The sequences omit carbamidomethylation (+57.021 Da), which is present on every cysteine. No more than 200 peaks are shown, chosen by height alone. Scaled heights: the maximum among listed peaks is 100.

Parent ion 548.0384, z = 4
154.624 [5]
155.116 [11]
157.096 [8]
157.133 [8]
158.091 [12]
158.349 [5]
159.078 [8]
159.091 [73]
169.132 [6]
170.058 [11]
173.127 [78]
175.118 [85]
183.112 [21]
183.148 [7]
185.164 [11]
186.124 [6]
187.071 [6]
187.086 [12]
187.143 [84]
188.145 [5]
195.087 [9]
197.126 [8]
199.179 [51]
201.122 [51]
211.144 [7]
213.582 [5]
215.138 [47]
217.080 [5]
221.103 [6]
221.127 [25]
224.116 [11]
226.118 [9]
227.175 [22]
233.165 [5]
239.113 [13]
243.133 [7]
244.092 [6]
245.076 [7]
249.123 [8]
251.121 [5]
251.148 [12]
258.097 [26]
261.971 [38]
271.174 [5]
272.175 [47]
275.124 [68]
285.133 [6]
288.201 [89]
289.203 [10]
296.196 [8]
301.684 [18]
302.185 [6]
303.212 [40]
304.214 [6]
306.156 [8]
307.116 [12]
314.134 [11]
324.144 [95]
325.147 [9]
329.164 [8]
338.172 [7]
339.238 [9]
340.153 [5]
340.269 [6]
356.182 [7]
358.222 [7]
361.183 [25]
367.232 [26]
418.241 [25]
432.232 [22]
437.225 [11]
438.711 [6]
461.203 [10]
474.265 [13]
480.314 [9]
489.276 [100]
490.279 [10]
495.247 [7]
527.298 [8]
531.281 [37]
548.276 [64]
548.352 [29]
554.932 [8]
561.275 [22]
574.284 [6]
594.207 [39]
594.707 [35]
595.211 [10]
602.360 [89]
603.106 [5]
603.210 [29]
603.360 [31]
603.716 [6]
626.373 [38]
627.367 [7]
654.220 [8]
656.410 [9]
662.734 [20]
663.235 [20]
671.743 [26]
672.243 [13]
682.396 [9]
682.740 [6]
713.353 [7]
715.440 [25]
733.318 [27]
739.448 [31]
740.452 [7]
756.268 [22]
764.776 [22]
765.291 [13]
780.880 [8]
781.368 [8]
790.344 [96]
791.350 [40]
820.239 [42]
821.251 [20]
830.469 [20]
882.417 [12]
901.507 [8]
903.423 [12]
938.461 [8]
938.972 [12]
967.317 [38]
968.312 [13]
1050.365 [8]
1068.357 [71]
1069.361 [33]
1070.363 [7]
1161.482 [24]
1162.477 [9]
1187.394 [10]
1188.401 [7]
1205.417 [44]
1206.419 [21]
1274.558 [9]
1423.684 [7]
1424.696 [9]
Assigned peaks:
- y2 +RK, 303.212
- y3 +D, 418.241
- y4 +A, 489.276
- y5 +L, 602.360
- y5^2, 301.684
- y6 +I, 715.440
- y6^2, 358.222
- y7 +D, 830.469
- y8 +A, 901.507
- y12, 1423.684
- y13^2 +H, 780.880
- y16^2 +LTT, 938.461
- b2 +VT, 201.122
- b2-18, 183.112
- b3-18, 296.196
- a2, 173.127
- y5^2 M+1, 302.185
- y2 M+1, 304.214
- y4 M+1, 490.279
- y5 M+1, 603.360
- y12 M+1, 1424.696
First choice: VTLLTTHFMDEADILADRK (99%)
PTMs: none
Theoretical neutral mass: 2188.1198 Da
Explained intensity: 20%
Backbone bonds with an ion: 11 of 18
Observed mass: 2188.124 Da
Residues the ladder does not order: V1-T2, L4-T6, F8-E11, R18-K19

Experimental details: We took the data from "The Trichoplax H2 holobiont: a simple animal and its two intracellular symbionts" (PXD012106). In terms of species, the sample is from Trichoplax sp. H2. The sample: material: whole animals. Enzyme used for proteolysis: trypsin. Instrument used: Q Exactive. Fragmentation used: HCD.